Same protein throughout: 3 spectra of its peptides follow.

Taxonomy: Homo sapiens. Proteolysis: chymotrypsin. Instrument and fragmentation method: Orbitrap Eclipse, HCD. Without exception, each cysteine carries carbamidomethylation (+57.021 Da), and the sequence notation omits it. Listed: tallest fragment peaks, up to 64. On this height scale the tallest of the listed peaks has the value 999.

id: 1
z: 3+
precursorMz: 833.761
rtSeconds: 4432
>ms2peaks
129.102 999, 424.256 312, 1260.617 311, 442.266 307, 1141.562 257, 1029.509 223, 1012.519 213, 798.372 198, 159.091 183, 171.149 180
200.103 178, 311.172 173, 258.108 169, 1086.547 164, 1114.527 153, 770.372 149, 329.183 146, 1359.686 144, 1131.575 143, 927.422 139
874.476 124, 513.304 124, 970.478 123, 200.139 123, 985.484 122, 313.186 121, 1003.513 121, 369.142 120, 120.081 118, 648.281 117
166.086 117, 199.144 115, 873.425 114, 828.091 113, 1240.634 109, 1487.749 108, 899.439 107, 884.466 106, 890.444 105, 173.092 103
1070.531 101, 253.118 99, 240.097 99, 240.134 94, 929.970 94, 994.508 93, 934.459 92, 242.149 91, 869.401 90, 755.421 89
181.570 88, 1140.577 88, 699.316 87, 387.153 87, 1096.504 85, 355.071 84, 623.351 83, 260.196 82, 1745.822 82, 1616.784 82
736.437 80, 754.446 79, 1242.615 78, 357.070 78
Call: EAKIAQLEEQVEQEAREKQAAT
Confidence: 99%
Fragment annotation:
874.476,y8+
1003.513,y9+
1131.575,y10+
1260.617,y11+
1359.686,y12+
1487.749,y13+
1616.784,y14+
1745.822,y15+
873.425,y15++
929.970,y16++
1029.509,y18++
329.183,b3+
442.266,b4+
513.304,b5+
754.446,b7+
1012.519,b9+
1140.577,b10+
1242.615,y11-H2O+
985.484,y17-NH3++
311.172,b3-H2O+
424.256,b4-H2O+
623.351,b6-H2O+
736.437,b7-H2O+
994.508,b9-H2O+
173.092,a2+
828.091,prec-NH3+++
200.103,int(AQ)
200.139,int(AK)
240.097,int(EQ-H2O)
242.149,int(QL)
258.108,int(EQ)
313.186,int(IAQ)
369.142,int(EEQ-H2O)
387.153,int(EEQ)

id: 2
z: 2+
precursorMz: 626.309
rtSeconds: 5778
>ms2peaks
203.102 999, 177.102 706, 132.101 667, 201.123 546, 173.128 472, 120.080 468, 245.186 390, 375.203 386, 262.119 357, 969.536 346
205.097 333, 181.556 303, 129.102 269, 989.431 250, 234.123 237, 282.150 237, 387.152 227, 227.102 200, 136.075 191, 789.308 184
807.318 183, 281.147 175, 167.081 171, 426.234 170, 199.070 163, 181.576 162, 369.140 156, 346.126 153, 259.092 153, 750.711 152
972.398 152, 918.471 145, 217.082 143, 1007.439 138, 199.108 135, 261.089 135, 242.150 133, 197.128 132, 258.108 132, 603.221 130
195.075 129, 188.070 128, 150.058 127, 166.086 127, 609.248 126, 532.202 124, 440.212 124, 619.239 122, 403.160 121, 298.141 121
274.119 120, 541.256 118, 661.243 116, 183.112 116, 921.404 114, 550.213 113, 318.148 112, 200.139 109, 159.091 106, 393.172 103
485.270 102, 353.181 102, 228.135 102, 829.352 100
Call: GFSEEEQLSIL
Confidence: 99%
Fragment annotation:
132.101,y1+
245.186,y2+
205.097,b2+
550.213,b5+
807.318,b7+
1007.439,b9+
274.119,b3-H2O+
403.160,b4-H2O+
532.202,b5-H2O+
661.243,b6-H2O+
789.308,b7-H2O+
989.431,b9-H2O+
177.102,a2+
346.126,int(SEE)
369.140,int(EEQ-H2O)
387.152,int(EEQ)
120.080,imm. F

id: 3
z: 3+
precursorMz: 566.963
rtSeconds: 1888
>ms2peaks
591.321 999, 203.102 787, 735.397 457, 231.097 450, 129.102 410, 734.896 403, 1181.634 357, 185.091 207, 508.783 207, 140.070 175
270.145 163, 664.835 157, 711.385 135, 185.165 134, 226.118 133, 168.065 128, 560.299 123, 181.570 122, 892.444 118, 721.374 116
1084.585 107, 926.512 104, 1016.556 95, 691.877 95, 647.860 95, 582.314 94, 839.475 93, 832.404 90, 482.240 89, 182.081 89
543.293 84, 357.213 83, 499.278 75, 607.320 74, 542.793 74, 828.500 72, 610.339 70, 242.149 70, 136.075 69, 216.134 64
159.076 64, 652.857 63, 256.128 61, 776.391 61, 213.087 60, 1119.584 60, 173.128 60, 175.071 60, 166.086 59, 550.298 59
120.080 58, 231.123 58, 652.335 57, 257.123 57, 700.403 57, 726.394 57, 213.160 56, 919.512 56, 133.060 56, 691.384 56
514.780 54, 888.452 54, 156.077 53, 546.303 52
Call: TESSLPSASKTKKGMF
Confidence: 99%
Fragment annotation:
166.086,y1+
482.240,y4+
610.339,y5+
711.385,y6+
839.475,y7+
926.512,y8+
499.278,y9++
1084.585,y10+
542.793,y10++
1181.634,y11+
591.321,y11++
647.860,y12++
691.384,y13++
734.896,y14++
231.097,b2+
582.314,y11-H2O++
213.087,b2-H2O+
203.102,a2+
159.076,int(SA)
175.071,int(SS)
185.091,int(PS)
216.134,int(SK)
256.128,int(PSA)
120.080,imm. F
543.293,y10++ isotope
735.397,y14++ isotope

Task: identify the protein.
Myosin-11 (MYH11, P35749).